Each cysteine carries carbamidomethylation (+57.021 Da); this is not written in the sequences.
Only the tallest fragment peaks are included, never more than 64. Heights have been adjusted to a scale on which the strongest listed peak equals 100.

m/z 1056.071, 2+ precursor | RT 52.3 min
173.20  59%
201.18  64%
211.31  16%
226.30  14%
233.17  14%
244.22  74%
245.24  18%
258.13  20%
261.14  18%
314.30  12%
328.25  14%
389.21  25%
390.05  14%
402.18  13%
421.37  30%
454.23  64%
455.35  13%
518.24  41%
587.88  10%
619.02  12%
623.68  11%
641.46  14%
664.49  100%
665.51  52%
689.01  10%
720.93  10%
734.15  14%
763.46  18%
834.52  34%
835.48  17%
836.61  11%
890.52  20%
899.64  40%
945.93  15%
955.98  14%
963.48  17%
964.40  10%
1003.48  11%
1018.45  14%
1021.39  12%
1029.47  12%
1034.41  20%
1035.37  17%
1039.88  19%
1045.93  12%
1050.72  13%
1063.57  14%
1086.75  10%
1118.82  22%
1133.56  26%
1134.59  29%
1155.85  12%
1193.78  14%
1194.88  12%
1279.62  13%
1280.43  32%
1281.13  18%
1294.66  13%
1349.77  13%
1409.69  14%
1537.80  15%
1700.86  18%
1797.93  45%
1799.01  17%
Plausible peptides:
* TVIPYQESETQ(deam)AVPLPLPK: probable, 90%
* TVIPYQ(deam)ESETQAVPLPLPK: outside chance, 5%
Theoretical neutral mass: 2110.1198 Da; Intensity explained: 56%; Measured neutral mass: 2110.127 Da
Peaks accounted for, assuming the first:
244.22,y_2 +PK
454.23,y_4 +PL
664.49,y_6 +PL
763.46,y_7 +V
834.52,y_8 +A
963.48,y_9 +Q(deam)
1193.78,y_11 +ET
1280.43,y_12 +S
1409.69,y_13 +E
1537.80,y_14 +Q
1700.86,y_15 +Y
1797.93,y_16 +P
899.64,y_16++
955.98,y_17++ +I
201.18,b_2 +TV
314.30,b_3 +I
226.30,y_2-H2O
1029.47,b_9-H2O
173.20,a_2
890.52,a_8 or y_16-H2O++
455.35,y_4 isotope
665.51,y_6 isotope
835.48,y_8 isotope
964.40,y_9 isotope
1194.88,y_11 isotope
1799.01,y_16 isotope

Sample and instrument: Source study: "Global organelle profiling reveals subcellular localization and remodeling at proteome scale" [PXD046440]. Species listed for the study: Homo sapiens and Human coronavirus OC43. Conditions of this sample: strain: HEK293; material: cells. Protease for the digest: trypsin. Spectra from Orbitrap Fusion Lumos, fragmentation method HCD. Fragment m/z values are accurate only to about 0.5.